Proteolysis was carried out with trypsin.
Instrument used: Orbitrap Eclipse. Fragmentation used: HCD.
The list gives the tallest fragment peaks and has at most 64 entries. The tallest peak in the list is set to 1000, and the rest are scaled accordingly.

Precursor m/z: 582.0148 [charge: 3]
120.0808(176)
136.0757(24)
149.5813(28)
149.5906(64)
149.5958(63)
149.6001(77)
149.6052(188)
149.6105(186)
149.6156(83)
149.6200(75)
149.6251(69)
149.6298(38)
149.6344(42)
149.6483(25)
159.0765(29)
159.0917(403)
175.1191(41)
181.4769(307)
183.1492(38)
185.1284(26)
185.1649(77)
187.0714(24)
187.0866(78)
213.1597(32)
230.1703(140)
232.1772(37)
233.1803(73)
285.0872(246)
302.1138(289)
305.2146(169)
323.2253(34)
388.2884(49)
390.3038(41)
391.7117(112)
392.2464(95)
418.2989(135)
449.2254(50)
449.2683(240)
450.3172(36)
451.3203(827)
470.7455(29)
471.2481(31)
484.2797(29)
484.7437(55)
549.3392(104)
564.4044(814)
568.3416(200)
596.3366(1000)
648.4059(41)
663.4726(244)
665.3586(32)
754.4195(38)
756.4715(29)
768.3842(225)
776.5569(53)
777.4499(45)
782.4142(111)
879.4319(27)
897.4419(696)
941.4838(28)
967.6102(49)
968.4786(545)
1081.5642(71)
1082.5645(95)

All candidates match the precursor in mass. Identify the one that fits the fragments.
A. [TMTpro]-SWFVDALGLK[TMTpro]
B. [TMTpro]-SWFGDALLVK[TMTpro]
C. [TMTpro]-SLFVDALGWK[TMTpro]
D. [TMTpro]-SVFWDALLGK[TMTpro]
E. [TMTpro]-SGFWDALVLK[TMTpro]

Answer E: [TMTpro]-SGFWDALVLK[TMTpro].

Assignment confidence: 0.99
Labelled peaks:
| m/z | ion |
|---|---|
| 451.32 | y_1 |
| 564.40 | y_2 |
| 663.47 | y_3 |
| 776.56 | y_4 |
| 392.25 | b_1 |
| 449.27 | b_2 |
| 596.34 | b_3 |
| 782.41 | b_4 |
| 897.44 | b_5 |
| 968.48 | b_6 |
| 1081.56 | b_7 |
| 879.43 | b_5-H2O |
| 568.34 | a_3 |
| 754.42 | a_4 |
| 159.08 | int(DA-CO) |
| 185.13 | int(AL) |
| 185.16 | int(LV-CO) |
| 187.07 | int(DA) |
| 213.16 | int(LV) |
| 302.11 | int(WD) |
| 120.08 | imm. F |
| 159.09 | imm. W |
| 305.21 | tag ion |
| 1082.56 | b_7 isotope |